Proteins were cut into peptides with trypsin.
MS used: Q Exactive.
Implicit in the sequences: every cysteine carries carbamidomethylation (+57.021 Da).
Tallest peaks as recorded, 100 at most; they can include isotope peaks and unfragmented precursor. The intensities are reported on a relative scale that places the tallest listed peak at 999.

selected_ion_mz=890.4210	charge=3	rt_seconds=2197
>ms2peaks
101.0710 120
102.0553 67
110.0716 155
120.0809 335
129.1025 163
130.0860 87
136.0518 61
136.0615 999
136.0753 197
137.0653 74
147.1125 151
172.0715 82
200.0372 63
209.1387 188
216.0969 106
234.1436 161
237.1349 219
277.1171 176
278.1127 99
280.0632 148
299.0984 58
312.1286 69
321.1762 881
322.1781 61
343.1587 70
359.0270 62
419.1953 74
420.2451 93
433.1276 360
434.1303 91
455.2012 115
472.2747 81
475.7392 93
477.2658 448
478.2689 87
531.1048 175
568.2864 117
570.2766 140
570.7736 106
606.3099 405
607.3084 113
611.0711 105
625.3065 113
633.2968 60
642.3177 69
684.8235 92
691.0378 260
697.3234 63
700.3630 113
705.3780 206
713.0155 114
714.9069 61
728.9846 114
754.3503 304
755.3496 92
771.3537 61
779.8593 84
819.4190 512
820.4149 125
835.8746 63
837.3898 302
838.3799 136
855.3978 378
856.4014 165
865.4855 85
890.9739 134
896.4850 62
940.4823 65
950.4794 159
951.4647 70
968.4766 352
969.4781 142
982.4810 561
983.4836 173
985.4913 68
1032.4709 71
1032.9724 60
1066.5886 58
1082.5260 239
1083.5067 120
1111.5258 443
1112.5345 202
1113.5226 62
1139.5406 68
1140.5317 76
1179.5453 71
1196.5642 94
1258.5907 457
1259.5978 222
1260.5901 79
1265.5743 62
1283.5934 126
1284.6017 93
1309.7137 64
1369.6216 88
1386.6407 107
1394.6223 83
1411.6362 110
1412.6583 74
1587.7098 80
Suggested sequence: HVW[Dioxidation]LGETINGGSQFEYNVEGVSSK - 0.90
Theoretical neutral mass: 2668.2405 Da
Error: +0.2 ppm
Peak annotations: 147.1125 y1 +K, 234.1436 y2 +S, 321.1762 y3 +S, 420.2451 y4 +V, 477.2658 y5 +G, 606.3099 y6 +E, 705.3780 y7 +V, 819.4190 y8 +N, 982.4810 y9 +Y, 1111.5258 y10 +E, 1258.5907 y11 +F, 1386.6407 y12 +Q, 1587.7098 y15 +GGS, 237.1349 b2 +HV, 455.2012 b3 +W[Dioxidation], 568.2864 b4 +L, 625.3065 b5 +G, 754.3503 b6 +E, 855.3978 b7 +T, 968.4766 b8 +I, 1082.5260 b9 +N, 1139.5406 b10 +G, 570.2766 b10^2+, 1196.5642 b11 +G, 1283.5934 b12 +S, 1411.6362 b13 +Q, 779.8593 b14^2+ +F, 1032.4709 b18^2+, 129.1025 y1-H2O, 130.0860 y1-NH3, 1369.6216 y12-NH3, 684.8235 y12-H2O^2+, 837.3898 b7-H2O, 419.1953 b7-H2O^2+, 950.4794 b8-H2O, 475.7392 b8-H2O^2+, 1179.5453 b11-NH3, 1265.5743 b12-H2O, 633.2968 b12-H2O^2+, 1394.6223 b13-NH3, 697.3234 b13-H2O^2+, 771.3537 b14-NH3^2+, 835.8746 b15-NH3^2+, 209.1387 a2, 940.4823 a8, 172.0715 int(NG), 216.0969 int(SQ), 277.1171 int(FE), 278.1127 int(YN), 343.1587 int(NVE), 101.0710 Q immonium, 102.0553 E immonium, 110.0716 H immonium, 120.0809 F immonium, 136.0753 Y immonium, 322.1781 y3 M+1, 478.2689 y5 M+1, 570.7736 b10^2+ M+1, 607.3084 y6 M+1, 755.3496 b6 M+1, 820.4149 y8 M+1, 856.4014 b7 M+1, 969.4781 b8 M+1, 983.4836 y9 M+1, 1032.9724 b18^2+ M+1, 1112.5345 y10 M+1, 1259.5978 y11 M+1, 1260.5901 y11 M+2, 1284.6017 b12 M+1